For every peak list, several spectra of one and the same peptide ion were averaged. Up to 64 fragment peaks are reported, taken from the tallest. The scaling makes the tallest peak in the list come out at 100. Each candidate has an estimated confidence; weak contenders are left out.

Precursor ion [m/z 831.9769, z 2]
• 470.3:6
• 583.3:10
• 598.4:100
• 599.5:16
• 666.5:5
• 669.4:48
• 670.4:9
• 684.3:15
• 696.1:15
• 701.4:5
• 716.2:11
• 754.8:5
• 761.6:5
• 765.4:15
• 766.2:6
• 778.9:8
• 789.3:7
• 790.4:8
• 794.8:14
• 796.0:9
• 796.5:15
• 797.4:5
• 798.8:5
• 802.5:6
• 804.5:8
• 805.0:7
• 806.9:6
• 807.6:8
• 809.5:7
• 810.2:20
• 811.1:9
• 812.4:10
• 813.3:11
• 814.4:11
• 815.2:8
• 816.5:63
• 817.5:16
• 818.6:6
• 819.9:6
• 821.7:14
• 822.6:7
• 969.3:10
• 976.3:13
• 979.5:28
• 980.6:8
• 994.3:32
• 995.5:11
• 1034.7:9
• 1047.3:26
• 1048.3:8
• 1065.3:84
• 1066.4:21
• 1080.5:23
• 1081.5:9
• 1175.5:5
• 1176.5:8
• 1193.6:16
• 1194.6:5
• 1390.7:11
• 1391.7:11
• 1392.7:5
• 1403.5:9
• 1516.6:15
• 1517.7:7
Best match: GADIIITYFAPQLLK
How sure: 99%
Other possibilities: none
Modifications: none; Monoisotopic mass: 1661.9392 Da; Backbone bonds with an ion: 7 of 14; Species: Rattus norvegicus
Assigned peaks: {"470.3": "b5+", "583.3": "b6+", "598.4": "y5+", "599.5": "y5+ iso1", "669.4": "y6+", "670.4": "y6+ iso1", "684.3": "b7+", "701.4": "y12-H2O++", "816.5": "y7+", "817.5": "y7+ iso1", "976.3": "b9-H2O+", "979.5": "y8+", "980.6": "y8+ iso1", "994.3": "b9+", "1065.3": "b10+", "1066.4": "b10+ iso1", "1080.5": "y9+", "1081.5": "y9+ iso1", "1175.5": "y10-H2O+", "1176.5": "y10-NH3+", "1193.6": "y10+", "1194.6": "y10+ iso1", "1403.5": "b13+"}

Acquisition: The specimen is from Rattus norvegicus. The fragmentation method was CID. Fragment masses are of low resolution, good to about 0.5 m/z.